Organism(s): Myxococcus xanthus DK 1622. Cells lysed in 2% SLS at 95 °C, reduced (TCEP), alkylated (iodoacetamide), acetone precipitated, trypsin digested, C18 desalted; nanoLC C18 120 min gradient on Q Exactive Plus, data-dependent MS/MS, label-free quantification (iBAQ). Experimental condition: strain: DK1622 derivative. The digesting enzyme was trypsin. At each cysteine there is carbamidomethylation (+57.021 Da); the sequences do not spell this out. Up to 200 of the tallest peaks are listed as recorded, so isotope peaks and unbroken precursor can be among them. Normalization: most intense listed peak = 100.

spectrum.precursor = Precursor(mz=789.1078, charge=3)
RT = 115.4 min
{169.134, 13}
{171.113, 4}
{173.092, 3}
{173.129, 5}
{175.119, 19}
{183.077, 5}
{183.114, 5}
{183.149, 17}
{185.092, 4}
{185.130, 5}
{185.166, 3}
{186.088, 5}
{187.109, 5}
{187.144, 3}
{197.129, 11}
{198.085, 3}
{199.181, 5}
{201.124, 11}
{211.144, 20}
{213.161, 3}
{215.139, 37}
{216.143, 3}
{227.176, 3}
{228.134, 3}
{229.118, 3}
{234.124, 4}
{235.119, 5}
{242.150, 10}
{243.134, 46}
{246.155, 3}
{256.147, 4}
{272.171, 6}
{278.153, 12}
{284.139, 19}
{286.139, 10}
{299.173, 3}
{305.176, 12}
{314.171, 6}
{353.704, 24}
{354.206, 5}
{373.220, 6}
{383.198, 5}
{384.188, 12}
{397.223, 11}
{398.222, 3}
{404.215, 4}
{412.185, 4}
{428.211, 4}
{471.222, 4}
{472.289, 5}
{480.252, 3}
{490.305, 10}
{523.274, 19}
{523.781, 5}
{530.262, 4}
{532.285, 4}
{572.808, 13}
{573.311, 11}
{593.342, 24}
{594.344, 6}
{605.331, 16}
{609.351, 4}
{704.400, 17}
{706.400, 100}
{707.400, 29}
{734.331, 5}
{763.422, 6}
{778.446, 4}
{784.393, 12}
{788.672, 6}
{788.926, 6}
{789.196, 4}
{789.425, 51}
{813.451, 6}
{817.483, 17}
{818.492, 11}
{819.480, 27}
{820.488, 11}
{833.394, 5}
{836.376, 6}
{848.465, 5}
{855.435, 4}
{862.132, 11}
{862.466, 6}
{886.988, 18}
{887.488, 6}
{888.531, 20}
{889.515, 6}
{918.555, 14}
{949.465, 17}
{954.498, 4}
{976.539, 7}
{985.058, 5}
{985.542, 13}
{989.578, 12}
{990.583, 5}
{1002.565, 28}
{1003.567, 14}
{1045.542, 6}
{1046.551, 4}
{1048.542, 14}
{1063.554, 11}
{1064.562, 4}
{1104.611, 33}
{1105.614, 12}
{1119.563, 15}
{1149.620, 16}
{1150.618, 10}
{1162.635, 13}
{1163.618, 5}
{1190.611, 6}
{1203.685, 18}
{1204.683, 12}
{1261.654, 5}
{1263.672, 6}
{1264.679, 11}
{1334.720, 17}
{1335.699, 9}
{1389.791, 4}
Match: LPWPVPSAQSVVDAVLPHVTPR - very strong
Modified residues: none
Molecular formula: C110H173N29O29
Matched intensity: 42%
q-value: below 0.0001
Protein: Isopenicillin N epimerase (cefD, Q1D0C8)
Protein positions: 130-151
Species: Myxococcus xanthus
Annotation: y6+ 706.400; y10+ 1104.611; y6+ isotope 707.400; y7+ 819.480; y6++ 353.704; b5+ 593.342; b2+ 211.144; y1+ 175.119; y17++ 886.988; y11+ 1203.685; a2+ 183.149; y8+ 918.555; b11+ 1162.635; y11+ isotope 1204.683; internal PSAQ 384.188; y10+ isotope 1105.614; y5++ 305.176; y9+ 989.578; y7+ isotope 820.488; b3+ 397.223; b10+ 1063.554; internal VDA 286.139; b9+ 976.539; b10-H2O+ 1045.542; b5+ isotope 594.344; y3+ 373.220; y2+ 272.171; y17++ isotope 887.488; y4+ 472.289; y6++ isotope 354.206; y9+ isotope 990.583; b8+ 848.465; y19++ 985.058; internal PHVTP 532.285; b10+ isotope 1064.562; y13+ 1389.791; b10-H2O+ isotope 1046.551; internal PSAQS 471.222; y5+ 609.351; y4-NH3++ 228.134
Apparently also in the isolation window: LEANFNALVDLVMK, charge 2, m/z 788.93; its peaks: b2+ 243.134; y2+ 278.153; b3+ 314.171; b4+ 428.211; y4+ 490.305; y5+ 605.331; y6+ 704.400; y7+ 817.483; y9+ 1002.565; y11+ 1263.672; y12+ 1334.720